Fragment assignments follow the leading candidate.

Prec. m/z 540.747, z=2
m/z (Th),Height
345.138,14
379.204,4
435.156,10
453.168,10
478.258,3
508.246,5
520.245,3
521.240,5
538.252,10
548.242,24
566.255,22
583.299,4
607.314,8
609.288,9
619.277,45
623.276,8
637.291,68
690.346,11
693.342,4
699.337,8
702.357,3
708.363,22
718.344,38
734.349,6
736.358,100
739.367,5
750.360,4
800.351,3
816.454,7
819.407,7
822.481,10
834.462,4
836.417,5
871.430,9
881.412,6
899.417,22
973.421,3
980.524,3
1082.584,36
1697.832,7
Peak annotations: {"345.138": "y2", "453.168": "b4", "566.255": "b5", "637.291": "b6", "736.358": "b7", "899.417": "b8", "435.156": "b4-H2O", "548.242": "b5-H2O", "619.277": "b6-H2O", "718.344": "b7-H2O", "881.412": "b8-H2O", "538.252": "a5", "609.288": "a6", "708.363": "a7", "871.430": "a8", "379.204": "internal-GHLA"}
ID: EEGHLAVYY
Match probability: 0.99
Share of listed intensity explained: 72%

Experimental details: The sample originates from Homo sapiens. Sample conditions: material: pleural effusion cells; clinical group: epithelioid malignant pleural mesothelioma; extract: HLA class I peptides (W6/32 immunoprecipitation). Digestion: none; peptides measured without protease treatment. The mass spectrometer used for acquisition was Bruker Daltonics timsTOF series.